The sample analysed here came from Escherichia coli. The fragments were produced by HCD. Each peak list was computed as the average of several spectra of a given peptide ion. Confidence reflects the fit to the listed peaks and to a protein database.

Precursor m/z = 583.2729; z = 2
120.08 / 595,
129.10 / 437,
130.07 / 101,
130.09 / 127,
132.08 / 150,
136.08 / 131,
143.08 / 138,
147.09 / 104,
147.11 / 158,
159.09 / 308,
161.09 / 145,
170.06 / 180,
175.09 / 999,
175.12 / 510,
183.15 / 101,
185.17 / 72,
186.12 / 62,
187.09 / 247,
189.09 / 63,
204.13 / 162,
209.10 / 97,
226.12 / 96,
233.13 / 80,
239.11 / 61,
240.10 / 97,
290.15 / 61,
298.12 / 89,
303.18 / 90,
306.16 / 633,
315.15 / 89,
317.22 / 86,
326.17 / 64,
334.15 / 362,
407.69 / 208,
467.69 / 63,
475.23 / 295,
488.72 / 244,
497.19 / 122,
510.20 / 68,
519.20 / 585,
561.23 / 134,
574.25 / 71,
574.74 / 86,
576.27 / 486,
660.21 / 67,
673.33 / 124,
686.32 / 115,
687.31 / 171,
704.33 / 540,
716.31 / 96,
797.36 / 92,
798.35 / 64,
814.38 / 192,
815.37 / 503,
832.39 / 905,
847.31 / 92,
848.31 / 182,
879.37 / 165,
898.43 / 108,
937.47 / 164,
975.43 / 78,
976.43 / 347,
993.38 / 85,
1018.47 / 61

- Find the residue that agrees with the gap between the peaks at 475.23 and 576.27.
  The residue matching the gap of 101.04 is threonine (T), residue mass 101.05.

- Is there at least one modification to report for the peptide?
  None to report.

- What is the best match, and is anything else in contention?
  FWQQTGQDR
Conf.: 0.99

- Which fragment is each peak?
  120.08 -> immonium F, 159.09 -> immonium W, 175.12 -> y1, 290.15 -> y2, 306.16 -> a2, 315.15 -> int WQ, 334.15 -> b2, 407.69 -> y7-18^2+, 475.23 -> y4, 576.27 -> y5, 686.32 -> y6-18, 687.31 -> y6-17, 704.33 -> y6, 814.38 -> y7-18, 815.37 -> y7-17, 832.39 -> y7, 1018.47 -> y8

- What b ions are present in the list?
  b2.

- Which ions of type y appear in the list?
  y1, y2, y4, y5, y6, y7 and y8.